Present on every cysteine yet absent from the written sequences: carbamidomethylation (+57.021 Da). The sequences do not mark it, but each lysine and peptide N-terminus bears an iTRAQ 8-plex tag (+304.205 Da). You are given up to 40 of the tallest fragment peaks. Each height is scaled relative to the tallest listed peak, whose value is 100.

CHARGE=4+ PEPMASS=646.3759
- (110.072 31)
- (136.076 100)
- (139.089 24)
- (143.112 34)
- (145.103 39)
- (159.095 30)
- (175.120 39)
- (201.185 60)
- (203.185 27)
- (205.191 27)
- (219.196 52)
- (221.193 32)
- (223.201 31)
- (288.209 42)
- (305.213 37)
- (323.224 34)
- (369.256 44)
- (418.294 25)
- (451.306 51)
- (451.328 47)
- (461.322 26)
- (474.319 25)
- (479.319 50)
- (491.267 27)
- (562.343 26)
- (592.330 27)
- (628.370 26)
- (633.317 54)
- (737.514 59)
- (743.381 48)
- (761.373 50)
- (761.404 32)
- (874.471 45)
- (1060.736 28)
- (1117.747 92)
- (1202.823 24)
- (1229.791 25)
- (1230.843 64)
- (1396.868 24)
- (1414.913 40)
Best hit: KPLLGLPSYMLQSEELR
Estimated confidence: 0.99
Modified residues: only the fixed ones | Chemical formula: C103[13C]14H196N28[15N]2O32S | Calculated monoisotopic mass: 2581.4763 Da | Mass error: -0.7 ppm | Bonds covered: 11 of 16 | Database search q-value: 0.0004 | Protein: Dynamin-binding protein (DNMBP, A0ABI7YJF0) | Protein positions: 1256-1272
Explained peaks:
- (110.072 31) "unknown"
- (136.076 100) "immonium Y"
- (139.089 24) "unknown"
- (143.112 34) "unknown"
- (145.103 39) "unknown"
- (159.095 30) "unknown"
- (175.120 39) "y1"
- (201.185 60) "unknown"
- (203.185 27) "unknown"
- (205.191 27) "unknown"
- (219.196 52) "unknown"
- (221.193 32) "unknown"
- (223.201 31) "unknown"
- (288.209 42) "y2"
- (305.213 37) "whole tag"
- (323.224 34) "unknown"
- (369.256 44) "b1^2"
- (418.294 25) "unknown"
- (451.306 51) "unknown"
- (451.328 47) "unknown"
- (461.322 26) "unknown"
- (474.319 25) "b3^2"
- (479.319 50) "unknown"
- (491.267 27) "unknown"
- (562.343 26) "unknown"
- (592.330 27) "unknown"
- (628.370 26) "unknown"
- (633.317 54) "y5"
- (737.514 59) "b1"
- (743.381 48) "y6-H2O"
- (761.373 50) "y6"
- (761.404 32) "unknown"
- (874.471 45) "y7"
- (1060.736 28) "b4"
- (1117.747 92) "b5"
- (1202.823 24) "unknown"
- (1229.791 25) "unknown"
- (1230.843 64) "b6"
- (1396.868 24) "unknown"
- (1414.913 40) "b8"

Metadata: The analysed material came from Felis catus. The sample: time: 7 days post-infection. Proteolytic enzyme: trypsin. Acquisition instrument: TripleTOF 5600.